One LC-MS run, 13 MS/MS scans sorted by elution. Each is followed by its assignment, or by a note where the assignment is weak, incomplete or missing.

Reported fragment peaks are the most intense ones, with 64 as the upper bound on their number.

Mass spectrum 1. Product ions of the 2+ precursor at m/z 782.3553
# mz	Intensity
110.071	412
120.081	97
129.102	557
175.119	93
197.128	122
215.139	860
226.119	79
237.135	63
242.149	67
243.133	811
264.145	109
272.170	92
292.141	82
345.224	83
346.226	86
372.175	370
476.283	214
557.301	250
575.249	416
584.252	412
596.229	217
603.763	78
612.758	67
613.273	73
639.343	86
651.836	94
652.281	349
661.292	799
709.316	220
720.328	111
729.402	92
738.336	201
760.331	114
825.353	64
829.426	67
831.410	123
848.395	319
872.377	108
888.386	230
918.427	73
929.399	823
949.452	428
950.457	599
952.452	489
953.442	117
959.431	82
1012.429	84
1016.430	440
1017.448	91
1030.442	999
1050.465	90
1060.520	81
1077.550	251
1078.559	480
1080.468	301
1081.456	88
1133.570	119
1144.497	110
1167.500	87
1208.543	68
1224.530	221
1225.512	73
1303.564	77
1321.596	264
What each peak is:
175.119  y1
596.229  y4
709.316  y5
872.377  y6
929.399  y7
1030.442  y8
1167.500  y9
584.252  y9^2+
1224.530  y10
612.758  y10^2+
1321.596  y11
661.292  y11^2+
243.133  b2
1012.429  y8-18
575.249  y9-18^2+
603.763  y10-18^2+
1303.564  y11-18
652.281  y11-18^2+
950.457  b9-18
215.139  a2
292.141  int(PGH)
613.273  int(PGHTGY)
110.071  imm. H
ID: ELPGHTGYLSC[+71.0371]C[+57.0215]R
Confidence: 0.75
Could also be: none in contention

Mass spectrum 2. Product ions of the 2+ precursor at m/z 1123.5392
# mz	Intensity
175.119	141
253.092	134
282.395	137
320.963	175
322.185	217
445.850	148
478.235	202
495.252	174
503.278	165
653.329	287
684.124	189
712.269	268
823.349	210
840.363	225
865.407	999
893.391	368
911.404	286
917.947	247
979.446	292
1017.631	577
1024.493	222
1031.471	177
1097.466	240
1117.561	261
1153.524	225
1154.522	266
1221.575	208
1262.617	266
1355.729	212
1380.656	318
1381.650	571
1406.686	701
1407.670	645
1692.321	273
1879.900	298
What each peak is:
495.252  y4
653.329  y6
865.407  y8
979.446  y9
1221.575  y11
322.185  b3
712.269  b6
840.363  b7
911.404  b8
1024.493  b9
1153.524  b10
1380.656  b12
478.235  y4-17
823.349  b7-17
893.391  b8-18
253.092  int(HD)
1154.522  b10 isotope
1381.650  b12 isotope
ID: AIHDC[+57.0215]DKAIELNPDSAQGYK with an M+1 precursor
Confidence: 0.99
Could also be: none in contention
Chemical formula: C95H149N27O34S

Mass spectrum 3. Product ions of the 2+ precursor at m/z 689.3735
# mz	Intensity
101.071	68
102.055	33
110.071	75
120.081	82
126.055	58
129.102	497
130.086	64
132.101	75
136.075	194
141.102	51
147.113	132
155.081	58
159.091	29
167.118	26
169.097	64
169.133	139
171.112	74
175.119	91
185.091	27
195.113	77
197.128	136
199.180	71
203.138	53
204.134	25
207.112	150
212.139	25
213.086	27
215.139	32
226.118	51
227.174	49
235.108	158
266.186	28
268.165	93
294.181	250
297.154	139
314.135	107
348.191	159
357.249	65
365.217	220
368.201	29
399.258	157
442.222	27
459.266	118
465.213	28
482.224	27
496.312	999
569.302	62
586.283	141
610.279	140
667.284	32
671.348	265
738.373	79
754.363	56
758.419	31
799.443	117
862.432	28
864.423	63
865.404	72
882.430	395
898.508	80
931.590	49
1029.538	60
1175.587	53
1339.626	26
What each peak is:
175.119  y1
459.266  y4
671.348  y6
799.443  y7
898.508  y8
1029.538  y9
235.108  b2
348.191  b3
207.112  a2
101.071  imm. Q
120.081  imm. F
ID: SFIMVKPDGVQR with an M+1 precursor
Confidence: 0.99
Could also be: none in contention
Chemical formula: C61H101N17O17S

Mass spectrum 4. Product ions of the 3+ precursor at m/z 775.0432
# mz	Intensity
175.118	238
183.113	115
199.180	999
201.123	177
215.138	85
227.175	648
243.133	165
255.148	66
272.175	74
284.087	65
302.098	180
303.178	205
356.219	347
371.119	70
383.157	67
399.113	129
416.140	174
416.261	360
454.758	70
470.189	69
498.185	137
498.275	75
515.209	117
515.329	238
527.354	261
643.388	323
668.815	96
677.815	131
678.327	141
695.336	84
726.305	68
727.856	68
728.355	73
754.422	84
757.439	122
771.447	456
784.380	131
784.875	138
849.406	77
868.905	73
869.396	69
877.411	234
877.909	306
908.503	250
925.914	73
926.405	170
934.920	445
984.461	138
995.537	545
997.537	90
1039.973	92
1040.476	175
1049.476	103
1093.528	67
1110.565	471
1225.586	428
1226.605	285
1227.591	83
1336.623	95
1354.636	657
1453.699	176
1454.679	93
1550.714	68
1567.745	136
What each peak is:
175.118  y1
303.178  y2
416.261  y3
515.329  y4
643.388  y5
771.447  y6
908.503  y7
454.758  y7^2+
995.537  y8
498.275  y8^2+
1110.565  y9
1225.586  y10
1354.636  y11
677.815  y11^2+
1453.699  y12
1567.745  y13
784.380  y13^2+
877.411  y15^2+
934.920  y16^2+
984.461  y17^2+
227.175  b2
356.219  b3
754.422  y6-17
1093.528  y9-17
1336.623  y11-18
668.815  y11-18^2+
1550.714  y13-17
868.905  y15-17^2+
925.914  y16-18^2+
926.405  y16-17^2+
1039.973  y18-18^2+
1040.476  y18-17^2+
199.180  a2
215.138  int(IE-28)
243.133  int(IE)
284.087  int(N[+0.9840]GE-18)
302.098  int(N[+0.9840]GE)
416.140  int(N[+0.9840]GEN)
784.875  y13^2+ isotope
877.909  y15^2+ isotope
ID: IIEVN[+0.9840]GENVEDDSHQQVIQR
Confidence: 0.99
Could also be: none in contention
Chemical formula: C96H155N29O38

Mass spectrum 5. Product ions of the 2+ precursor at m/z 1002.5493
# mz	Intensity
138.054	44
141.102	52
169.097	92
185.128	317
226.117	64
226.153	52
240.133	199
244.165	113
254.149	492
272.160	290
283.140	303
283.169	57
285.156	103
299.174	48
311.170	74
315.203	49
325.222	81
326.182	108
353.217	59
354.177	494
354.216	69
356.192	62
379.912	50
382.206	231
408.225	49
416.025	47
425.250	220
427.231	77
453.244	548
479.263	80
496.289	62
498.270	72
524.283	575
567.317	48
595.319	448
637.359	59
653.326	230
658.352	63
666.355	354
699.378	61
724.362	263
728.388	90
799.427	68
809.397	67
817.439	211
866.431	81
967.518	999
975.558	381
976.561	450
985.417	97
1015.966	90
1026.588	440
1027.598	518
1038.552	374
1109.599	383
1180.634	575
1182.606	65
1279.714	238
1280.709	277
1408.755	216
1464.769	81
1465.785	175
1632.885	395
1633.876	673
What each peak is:
244.165  y2
315.203  y3
728.388  y8
799.427  y9
967.518  y11
1038.552  y12
1109.599  y13
1180.634  y14
1279.714  y15
1464.769  y18
1632.885  y20
185.128  b2
272.160  b3
226.153  y2-18
254.149  b3-18
353.217  b4-18
226.117  int(PAG)
240.133  int(AAP)
283.140  int(PAGG)
285.156  int(GGAV)
299.174  int(GAVA)
311.170  int(AAAP)
354.177  int(PAGGA)
382.206  int(PAAAA)
453.244  int(PAGGAV)
1280.709  y15 isotope
1465.785  y18 isotope
1633.876  y20 isotope
ID: LASVPAGGAVAAAPAAAAAAEAPK with an M+1 precursor
Confidence: 0.99
Could also be: none in contention
Chemical formula: C88H147N25O28

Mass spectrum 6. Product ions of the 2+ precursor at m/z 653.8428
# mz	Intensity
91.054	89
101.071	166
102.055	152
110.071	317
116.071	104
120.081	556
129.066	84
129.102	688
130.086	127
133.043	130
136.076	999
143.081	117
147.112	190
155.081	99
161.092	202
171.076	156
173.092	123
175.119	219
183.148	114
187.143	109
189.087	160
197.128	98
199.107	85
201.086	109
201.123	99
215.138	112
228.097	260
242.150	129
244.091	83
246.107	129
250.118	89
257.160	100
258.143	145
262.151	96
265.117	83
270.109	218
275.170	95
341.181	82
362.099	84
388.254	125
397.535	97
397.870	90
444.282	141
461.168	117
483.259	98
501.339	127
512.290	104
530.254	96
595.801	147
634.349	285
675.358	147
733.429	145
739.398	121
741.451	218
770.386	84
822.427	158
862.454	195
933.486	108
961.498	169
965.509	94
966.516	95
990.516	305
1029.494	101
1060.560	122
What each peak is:
147.112  y1
275.170  y2
388.254  y3
501.339  y4
961.498  y8
1060.560  y9
189.087  b2
246.107  b3
129.102  y1-18
130.086  y1-17
257.160  y2-18
258.143  y2-17
171.076  b2-18
228.097  b3-18
161.092  a2
101.071  imm. Q
ID: TSGVDDMVLLQK with an M+1 precursor
Confidence: 0.99
Could also be: none in contention
Chemical formula: C55H96N14O20S

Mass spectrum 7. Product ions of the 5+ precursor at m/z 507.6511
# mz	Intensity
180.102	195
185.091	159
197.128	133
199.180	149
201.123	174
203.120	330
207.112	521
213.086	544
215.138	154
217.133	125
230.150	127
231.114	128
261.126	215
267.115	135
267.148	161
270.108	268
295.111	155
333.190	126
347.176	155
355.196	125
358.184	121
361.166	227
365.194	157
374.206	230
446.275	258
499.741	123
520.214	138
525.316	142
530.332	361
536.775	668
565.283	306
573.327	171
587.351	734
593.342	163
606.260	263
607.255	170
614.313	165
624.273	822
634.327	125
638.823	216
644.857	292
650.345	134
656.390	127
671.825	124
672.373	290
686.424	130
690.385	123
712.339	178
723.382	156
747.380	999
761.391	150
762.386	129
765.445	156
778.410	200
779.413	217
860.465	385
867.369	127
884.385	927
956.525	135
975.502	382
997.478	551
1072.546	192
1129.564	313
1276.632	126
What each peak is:
530.332  y5
587.351  y6
747.380  y7
860.465  y8
975.502  y9
1072.546  y10
536.775  y10^2+
358.184  y10^3+
1129.564  y11
565.283  y11^2+
1276.632  y12
638.823  y12^2+
712.339  y13^2+
365.194  b3
624.273  b6
361.166  b7^2+
884.385  b8
997.478  b9
520.214  b5-17
606.260  b6-18
867.369  b8-17
185.091  int(SP)
213.086  int(PD)
230.150  int(TK)
261.126  int(PY)
267.115  int(M[+15.9949]F-28)
270.108  int(GPD)
295.111  int(M[+15.9949]F)
374.206  int(PYL)
634.327  int(PYLIM[+15.9949])
ID: NLHGDSPYLIM[+15.9949]FGPDIC[+57.0215]GPGTKK with an M+1 precursor
Confidence: 0.99
Could also be: none in contention
Chemical formula: C112H173N29O34S2

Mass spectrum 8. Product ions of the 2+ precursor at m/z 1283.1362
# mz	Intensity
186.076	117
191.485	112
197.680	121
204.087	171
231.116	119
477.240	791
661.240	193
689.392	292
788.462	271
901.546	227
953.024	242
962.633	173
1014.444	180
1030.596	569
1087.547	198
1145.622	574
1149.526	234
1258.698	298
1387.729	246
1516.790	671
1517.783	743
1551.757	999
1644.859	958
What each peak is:
477.240  y5
689.392  y7
788.462  y8
901.546  y9
1030.596  y10
1145.622  y11
1258.698  y12
1387.729  y13
1516.790  y14
1644.859  y15
231.116  b2
661.240  b6
1517.783  y14 isotope
ID: VMEDADMKKEEIDEIVLVGGSTR with an M+1 precursor
Confidence: 0.99
Could also be: none in contention
Chemical formula: C107H182N28O40S2

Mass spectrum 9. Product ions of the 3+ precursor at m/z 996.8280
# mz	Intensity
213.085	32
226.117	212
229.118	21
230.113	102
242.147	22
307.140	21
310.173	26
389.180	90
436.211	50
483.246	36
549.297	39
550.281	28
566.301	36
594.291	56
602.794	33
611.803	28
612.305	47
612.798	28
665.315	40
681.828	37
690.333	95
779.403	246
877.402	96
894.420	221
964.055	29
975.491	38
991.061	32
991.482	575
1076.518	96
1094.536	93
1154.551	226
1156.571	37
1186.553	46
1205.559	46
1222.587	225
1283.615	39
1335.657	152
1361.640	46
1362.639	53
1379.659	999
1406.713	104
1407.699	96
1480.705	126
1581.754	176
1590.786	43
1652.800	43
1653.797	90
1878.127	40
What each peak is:
436.211  y4
549.297  y5
779.403  y7
991.482  y9
1154.551  y10
1379.659  y12
690.333  y12^2+
1480.705  y13
1581.754  y14
1652.800  y15
594.291  b6
894.420  b9
1094.536  b11
1222.587  b12
611.803  b12^2+
1406.713  b14
1361.640  y12-18
1362.639  y12-17
681.828  y12-17^2+
877.402  b9-17
1076.518  b11-18
1205.559  b12-17
602.794  b12-18^2+
1590.786  b16-18
566.301  a6
213.085  int(PD)
226.117  int(PQ)
230.113  int(TQ)
242.147  int(LQ)
389.180  int(PQY)
612.305  b12^2+ isotope
1653.797  y15 isotope
ID: GTLQGHGGWVTQIATTPQYPDMVLSSSR with an M+1 precursor
Confidence: 0.90
Could also be: none in contention
Chemical formula: C130H203N37O42S

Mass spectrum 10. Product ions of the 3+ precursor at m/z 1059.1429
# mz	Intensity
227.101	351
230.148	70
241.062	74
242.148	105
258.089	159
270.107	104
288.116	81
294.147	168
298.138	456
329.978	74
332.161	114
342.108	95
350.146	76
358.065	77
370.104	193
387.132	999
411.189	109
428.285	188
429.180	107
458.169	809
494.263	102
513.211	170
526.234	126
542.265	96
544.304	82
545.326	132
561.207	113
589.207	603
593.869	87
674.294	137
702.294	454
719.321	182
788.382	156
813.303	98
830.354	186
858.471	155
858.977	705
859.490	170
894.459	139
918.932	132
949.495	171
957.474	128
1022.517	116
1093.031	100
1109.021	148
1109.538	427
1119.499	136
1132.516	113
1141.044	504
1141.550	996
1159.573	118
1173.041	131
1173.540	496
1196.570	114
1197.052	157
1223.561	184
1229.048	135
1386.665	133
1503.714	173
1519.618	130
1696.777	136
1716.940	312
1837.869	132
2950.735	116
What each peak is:
957.474  y8
1223.561  y10
1696.777  y15
1173.041  y21^2+
258.089  b2
387.132  b3
458.169  b4
589.207  b5
702.294  b6
830.354  b7
1141.044  y21-64^2+
674.294  a6
298.138  int(PEA)
332.161  int(PSF)
429.180  int(PEAM)
542.265  int(PEAML)
1141.550  y21-64^2+ isotope
1173.540  y21^2+ isotope
ID: C[+57.0215]PEAMLQPSFLGM[+15.9949]ESSGLHETTYNSIMK with an M+1 precursor
Confidence: 0.80
Could also be: C[+57.0215]PEAMLQPSFLGMESSGLHETTYNSIM[+15.9949]K with an M+1 precursor (0.10)

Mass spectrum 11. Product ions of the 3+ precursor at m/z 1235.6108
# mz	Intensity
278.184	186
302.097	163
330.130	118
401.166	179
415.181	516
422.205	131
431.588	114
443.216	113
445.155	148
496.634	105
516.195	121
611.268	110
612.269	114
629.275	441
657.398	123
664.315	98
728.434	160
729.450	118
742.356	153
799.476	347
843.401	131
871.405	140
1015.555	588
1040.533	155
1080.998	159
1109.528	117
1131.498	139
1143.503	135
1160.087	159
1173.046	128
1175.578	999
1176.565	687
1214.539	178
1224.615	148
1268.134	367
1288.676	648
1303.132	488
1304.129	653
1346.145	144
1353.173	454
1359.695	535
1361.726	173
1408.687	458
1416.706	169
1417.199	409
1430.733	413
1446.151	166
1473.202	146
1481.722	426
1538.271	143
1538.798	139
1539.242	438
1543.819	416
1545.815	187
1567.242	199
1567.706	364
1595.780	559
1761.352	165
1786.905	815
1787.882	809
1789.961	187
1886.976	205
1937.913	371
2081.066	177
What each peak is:
657.398  y5
728.434  y6
799.476  y7
1015.555  y9
1175.578  y10
1288.676  y11
1359.695  y12
1430.733  y13
1543.819  y14
1786.905  y17
1040.533  y20^2+
1303.132  y25^2+
1417.199  y27^2+
1481.722  y28^2+
1538.271  y29^2+
1595.780  y30^2+
415.181  b4
629.275  b6
742.356  b7
871.405  b8
1080.998  b21^2+
1173.046  b23^2+
1408.687  y27-17^2+
1473.202  y28-17^2+
611.268  b6-18
843.401  a8
302.097  int(ADD)
330.130  int(DDV)
401.166  int(ADDV)
445.155  int(DDVD)
612.269  b6-18 isotope
ID: LADDVDLEQ[+0.9840]VASETHGHVGADLAALC[+57.0215]SEAALQQIR with an M+1 precursor
Confidence: 0.85
Could also be: none in contention
Chemical formula: C155H251N45O58S

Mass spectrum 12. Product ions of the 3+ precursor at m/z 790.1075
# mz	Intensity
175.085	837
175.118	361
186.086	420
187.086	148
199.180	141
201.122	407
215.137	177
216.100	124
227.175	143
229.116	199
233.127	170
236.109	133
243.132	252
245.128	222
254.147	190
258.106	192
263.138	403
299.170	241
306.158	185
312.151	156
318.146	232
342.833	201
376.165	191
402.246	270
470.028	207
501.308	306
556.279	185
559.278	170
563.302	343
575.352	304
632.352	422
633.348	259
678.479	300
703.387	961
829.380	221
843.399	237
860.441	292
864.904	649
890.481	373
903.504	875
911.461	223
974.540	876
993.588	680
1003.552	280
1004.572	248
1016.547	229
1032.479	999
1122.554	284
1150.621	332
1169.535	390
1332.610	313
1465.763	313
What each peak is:
175.118  y1
402.246  y3
501.308  y4
632.352  y5
703.387  y6
903.504  y8
974.540  y9
678.479  b6
993.588  b9
258.106  int(GEA)
ID: KPLLIIAEDVDGEALSAMVLNR with an M+1 precursor
Confidence: 0.90
Could also be: none in contention
Chemical formula: C104H179N27O33S

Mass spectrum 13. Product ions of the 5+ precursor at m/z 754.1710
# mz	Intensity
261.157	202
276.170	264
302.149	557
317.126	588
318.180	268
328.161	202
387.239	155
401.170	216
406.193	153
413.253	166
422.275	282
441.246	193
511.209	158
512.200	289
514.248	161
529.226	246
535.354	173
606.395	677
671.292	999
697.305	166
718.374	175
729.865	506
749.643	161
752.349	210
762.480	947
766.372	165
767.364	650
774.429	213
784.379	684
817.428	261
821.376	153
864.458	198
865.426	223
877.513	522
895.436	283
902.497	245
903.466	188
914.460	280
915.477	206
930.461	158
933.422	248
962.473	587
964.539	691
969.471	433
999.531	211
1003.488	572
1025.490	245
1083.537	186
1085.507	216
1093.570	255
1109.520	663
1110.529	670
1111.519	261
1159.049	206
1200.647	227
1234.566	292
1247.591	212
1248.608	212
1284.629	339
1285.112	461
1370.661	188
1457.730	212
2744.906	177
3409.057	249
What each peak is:
422.275  y3
535.354  y4
606.395  y5
762.480  y7
877.513  y8
964.539  y9
1093.570  y10
895.436  y15^2+
1025.490  y17^2+
1234.566  y21^2+
1285.112  y22^2+
1109.520  y29^3+
328.161  b4
441.246  b5
671.292  b7
784.379  b8
1085.507  b11
766.372  b8-18
767.364  b8-17
261.157  int(IF)
276.170  int(FK)
302.149  int(PFG)
318.180  int(FGI)
ID: AAQGIDDIPFGITSN[+0.9840]TDIFKEYEM[+15.9949]ESDGVALFKK
Confidence: 0.55
Could also be: AAQGIDDIPFGITSNTDIFKEYEM[+15.9949]ESDGVALFKK with an M+1 precursor (0.35)

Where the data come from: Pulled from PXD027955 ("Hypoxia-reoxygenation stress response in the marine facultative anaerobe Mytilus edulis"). Sample species: Mytilus edulis. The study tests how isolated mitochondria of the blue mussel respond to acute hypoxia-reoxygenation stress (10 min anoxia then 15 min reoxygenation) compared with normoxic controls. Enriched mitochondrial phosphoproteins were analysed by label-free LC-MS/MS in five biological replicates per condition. Conditions of this sample: material: digestive gland mitochondria; extract: phosphoprotein enrichment; treatment: hypoxia-reoxygenation (10 min anoxia, 15 min reoxygenation). The protein sample was treated with trypsin for digestion. Instrument: Q Exactive.